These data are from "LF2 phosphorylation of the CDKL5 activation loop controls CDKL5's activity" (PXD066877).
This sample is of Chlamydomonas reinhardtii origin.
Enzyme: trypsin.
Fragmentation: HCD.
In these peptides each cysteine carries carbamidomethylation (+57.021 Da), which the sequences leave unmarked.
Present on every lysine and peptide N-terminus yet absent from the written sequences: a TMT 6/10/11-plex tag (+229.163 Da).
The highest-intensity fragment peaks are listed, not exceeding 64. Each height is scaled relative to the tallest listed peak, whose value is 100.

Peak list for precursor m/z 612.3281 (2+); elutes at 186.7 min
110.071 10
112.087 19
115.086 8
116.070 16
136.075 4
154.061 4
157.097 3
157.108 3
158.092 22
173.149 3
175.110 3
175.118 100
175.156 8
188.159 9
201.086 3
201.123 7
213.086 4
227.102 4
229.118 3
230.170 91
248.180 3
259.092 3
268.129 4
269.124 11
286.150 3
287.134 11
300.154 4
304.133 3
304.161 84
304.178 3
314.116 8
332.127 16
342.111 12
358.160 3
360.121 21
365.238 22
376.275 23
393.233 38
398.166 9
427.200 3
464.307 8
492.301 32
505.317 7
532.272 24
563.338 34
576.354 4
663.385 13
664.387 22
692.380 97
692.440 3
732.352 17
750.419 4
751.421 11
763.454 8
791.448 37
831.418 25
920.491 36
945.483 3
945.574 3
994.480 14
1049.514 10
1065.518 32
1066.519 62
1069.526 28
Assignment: YVAEVEER (prob. 0.99)
Mods: only the fixed ones
Calculated monoisotopic mass: 1222.6397 Da
Mass error: +1.6 ppm
Cleavages seen: 7 of 7
Protein match: Flagellar associated protein (CHLRE_02g077600v5, A0A2K3E0D7)
Residues: 324-331
What each peak is: 175.12 = y1; 692.38 = b4; 230.17 = whole tag; 304.16 = y2; 393.23 = b1; 791.45 = b5; 920.49 = b6; 563.34 = b3; 492.30 = b2; 831.42 = y7; 532.27 = y4; 158.09 = y1-NH3; 365.24 = a1; 664.39 = a4; 112.09 = imm. R-NH3; 732.35 = y6; 287.13 = y2-NH3; 763.45 = a5; 464.31 = a2; 201.12 = EV-CO internal; 300.15 = VAE internal; 136.08 = imm. Y; 229.12 = EV internal; 286.15 = y2-H2O; 259.09 = EE internal; 201.09 = AE internal; 157.11 = y1-H2O; 358.16 = EVE internal